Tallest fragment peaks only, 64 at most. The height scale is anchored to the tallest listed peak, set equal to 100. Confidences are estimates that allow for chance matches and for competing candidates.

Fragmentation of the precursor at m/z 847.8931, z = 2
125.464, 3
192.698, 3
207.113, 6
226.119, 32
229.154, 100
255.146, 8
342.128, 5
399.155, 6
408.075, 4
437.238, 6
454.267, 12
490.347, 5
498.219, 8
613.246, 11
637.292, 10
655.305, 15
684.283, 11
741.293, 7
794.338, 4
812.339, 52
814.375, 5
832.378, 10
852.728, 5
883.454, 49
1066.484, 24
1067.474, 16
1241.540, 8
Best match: DPDEGVAGAPTGSSPQPL (strong, 90%)
Modifications: none; Calculated monoisotopic mass: 1693.7795 Da; Explained intensity: 76%; Protein: Interleukin-2 receptor subunit beta (IL2RB, P14784); Species: Homo sapiens; Measured neutral mass: 1693.772 Da; Order not fixed by the main ion series: D1-V6, P10-G12, P15-Q16, P17-L18
Explained peaks:
226.119: internal-PQ
229.154: y(2)
342.128: internal-PDE
437.238: y(4)-NH3
454.267: y(4)
498.219: internal-PDEGV
613.246: b(6)
684.283: b(7)
741.293: b(8)
794.338: b(9)-H2O
812.339: b(9)
883.454: y(9)
1067.474: b(12)
1241.540: b(14)

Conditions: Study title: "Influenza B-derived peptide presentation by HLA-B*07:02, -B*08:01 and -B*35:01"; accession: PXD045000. Biological source: Homo sapiens. Undigested sample; no protease applied. Instrument of acquisition: Q Exactive.